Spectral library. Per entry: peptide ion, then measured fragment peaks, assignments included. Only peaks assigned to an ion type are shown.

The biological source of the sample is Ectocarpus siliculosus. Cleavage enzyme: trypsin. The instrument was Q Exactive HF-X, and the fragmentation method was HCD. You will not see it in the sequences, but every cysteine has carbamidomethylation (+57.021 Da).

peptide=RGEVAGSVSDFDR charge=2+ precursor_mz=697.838
(112.088;7) "immonium R-NH3"
(120.081;15) "immonium F"
(157.109;12) "y1-H2O"
(158.093;8) "y1-NH3"
(159.077;10) "int GE-CO"
(175.120;100) "y1"
(187.072;6) "int GE"
(273.121;9) "y2-NH3"
(343.172;9) "b3"
(420.189;7) "y3-NH3"
(437.215;62) "y3"
(513.271;5) "b5"
(657.331;5) "b7"
(688.835;26) "p-H2O++"
(689.327;89) "p-NH3++"
(756.400;7) "b8"
(882.400;4) "y8"
(941.434;5) "b10-NH3"
(953.442;4) "y9"
(958.462;60) "b10"
(1052.503;6) "y10"
(1220.557;37) "b12"
(1238.583;10) "y12"
Confidence: high

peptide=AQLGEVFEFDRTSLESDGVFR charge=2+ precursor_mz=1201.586
(175.119;20) "y1"
(200.103;9) "b2"
(305.159;5) "y2-NH3"
(478.278;100) "y4"
(499.248;4) "b5"
(598.316;5) "b6"
(633.824;24) "y11++"
(680.336;17) "y6"
(745.374;3) "b7"
(764.871;8) "y13++"
(809.364;4) "y7"
(952.469;9) "y16++"
(992.482;3) "y9-NH3"
(1009.493;4) "y9"
(1045.495;3) "y18++"
(1092.529;4) "y10-H2O"
(1102.031;3) "y19++"
(1110.539;8) "y10"
(1136.522;7) "b10"
(1137.530;8) "b10 iso1"
(1192.588;19) "p-H2O++"
(1248.615;4) "y11-H2O"
(1249.630;9) "y11-NH3"
(1266.647;15) "y11"
(1292.631;3) "b11"
(1364.633;3) "y12-NH3"
(1511.695;4) "y13-NH3"
(1722.825;11) "b15"
(1787.792;5) "y15-NH3"
(1924.904;51) "b17"
(2228.017;4) "b20"
Confidence: high

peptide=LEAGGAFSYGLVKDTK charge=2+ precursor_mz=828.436
(120.081;25) "immonium F"
(129.102;64) "y1-H2O"
(130.087;20) "y1-NH3"
(136.076;29) "immonium Y"
(147.113;37) "y1"
(173.092;12) "int EA-CO"
(186.088;18) "int AGG"
(201.087;19) "int EA"
(215.139;79) "a2"
(230.150;10) "y2-H2O"
(243.134;100) "b2"
(248.161;74) "y2"
(257.124;17) "int AGGA"
(314.172;24) "b3"
(363.188;26) "y3"
(471.257;12) "a6"
(491.284;39) "y4"
(499.255;14) "b6"
(590.355;21) "y5"
(707.374;52) "y14++"
(760.457;38) "y7"
(771.890;11) "y15++"
(772.395;14) "y15++ iso1"
(819.432;16) "p-H2O++"
(819.936;28) "p-H2O++ iso1"
(923.522;26) "y8"
(1010.555;53) "y9"
(1157.620;47) "y10"
(1285.683;17) "y12"
(1342.703;24) "y13"
(1408.714;12) "b14"
(1413.733;34) "y14"
Confidence: high

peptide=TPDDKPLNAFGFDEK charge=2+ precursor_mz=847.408
(120.081;23) "immonium F"
(129.102;74) "y1-H2O"
(130.087;20) "y1-NH3"
(147.113;39) "y1"
(171.113;45) "a2"
(199.108;24) "b2"
(258.145;35) "y2-H2O"
(276.156;41) "y2"
(296.125;14) "b3-H2O"
(314.133;25) "b3"
(328.114;23) "int PDD"
(391.181;20) "y3"
(429.162;52) "b4"
(456.209;28) "int PDDK"
(557.257;46) "b5"
(595.273;27) "y5"
(690.844;13) "y12++"
(796.881;20) "y14++"
(797.384;22) "y14++ iso1"
(838.403;19) "p-H2O++"
(838.898;23) "p-NH3++"
(927.420;17) "y8"
(1137.559;100) "y10"
Confidence: high

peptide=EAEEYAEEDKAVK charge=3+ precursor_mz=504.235
(129.103;46) "y1-H2O"
(130.086;35) "y1-NH3"
(136.076;100) "immonium Y"
(147.113;59) "y1"
(173.092;58) "a2"
(183.077;72) "b2-H2O"
(201.087;44) "b2"
(207.113;29) "int YA-CO"
(231.098;13) "int EE-CO"
(235.108;21) "int YA"
(241.082;47) "int EE-H2O"
(246.183;10) "y2"
(259.093;38) "int EE"
(312.119;25) "b3-H2O"
(317.219;13) "y3"
(400.712;30) "y7-H2O++"
(409.717;20) "y7++"
(445.234;67) "y8++"
(445.312;16) "y4"
(526.768;50) "y9++"
(560.341;18) "y5"
(582.284;36) "y10-H2O++"
(591.288;16) "y10++"
(646.804;19) "y11-H2O++"
(655.808;10) "y11++"
(689.383;42) "y6"
(818.425;51) "y7"
(889.463;43) "y8"
Confidence: high